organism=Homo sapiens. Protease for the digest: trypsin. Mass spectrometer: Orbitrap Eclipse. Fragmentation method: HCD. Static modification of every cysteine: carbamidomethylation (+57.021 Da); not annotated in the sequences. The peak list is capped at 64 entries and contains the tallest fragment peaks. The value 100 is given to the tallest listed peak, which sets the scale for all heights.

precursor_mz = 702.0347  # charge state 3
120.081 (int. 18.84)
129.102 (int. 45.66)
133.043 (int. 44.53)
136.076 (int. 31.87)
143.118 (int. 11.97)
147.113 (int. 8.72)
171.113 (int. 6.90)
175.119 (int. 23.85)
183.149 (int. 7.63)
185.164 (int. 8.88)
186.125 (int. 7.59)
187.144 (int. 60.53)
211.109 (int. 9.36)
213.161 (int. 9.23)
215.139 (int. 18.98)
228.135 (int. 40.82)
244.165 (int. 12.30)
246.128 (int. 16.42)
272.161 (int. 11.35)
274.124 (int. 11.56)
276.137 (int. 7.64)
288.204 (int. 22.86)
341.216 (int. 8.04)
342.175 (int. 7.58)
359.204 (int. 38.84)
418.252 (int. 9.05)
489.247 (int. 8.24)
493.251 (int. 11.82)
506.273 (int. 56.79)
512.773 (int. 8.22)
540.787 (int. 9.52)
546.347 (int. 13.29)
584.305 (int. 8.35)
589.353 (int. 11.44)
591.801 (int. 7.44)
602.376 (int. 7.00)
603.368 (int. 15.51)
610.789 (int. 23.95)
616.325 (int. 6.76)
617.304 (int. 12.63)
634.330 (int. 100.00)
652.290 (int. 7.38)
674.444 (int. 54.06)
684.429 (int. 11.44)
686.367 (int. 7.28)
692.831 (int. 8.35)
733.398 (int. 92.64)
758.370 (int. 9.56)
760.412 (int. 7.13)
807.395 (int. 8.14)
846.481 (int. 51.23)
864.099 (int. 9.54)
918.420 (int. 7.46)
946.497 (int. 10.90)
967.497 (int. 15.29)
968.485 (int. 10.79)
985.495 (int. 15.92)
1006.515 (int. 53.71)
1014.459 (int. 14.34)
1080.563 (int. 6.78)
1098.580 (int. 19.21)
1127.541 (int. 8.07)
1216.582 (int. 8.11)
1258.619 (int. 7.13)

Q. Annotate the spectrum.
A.
y1 +R: 175.119
y3 +PS: 359.204
y4 +F: 506.273
y5 +Q: 634.330
y6 +V: 733.398
y7 +L: 846.481
y8 +C: 1006.515
b2 +VQ: 228.135
b3 +L: 341.216
b9: 985.495
b9 2+: 493.251
b10 +L: 1098.580
b11 +C: 1258.619
y3-NH3: 342.175
y4-NH3: 489.247
y5-H2O: 616.325
y5-NH3: 617.304
b2-NH3: 211.109
b10-H2O: 1080.563
b10-H2O 2+: 540.787
LV-CO internal: 185.164
LV internal: 213.161
LC-CO internal: 246.128
LC internal: 274.124
QF internal: 276.137
imm F: 120.081
imm C(cam): 133.043

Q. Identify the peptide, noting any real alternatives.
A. VQLKQEDGSLCLVQFPSR [99%]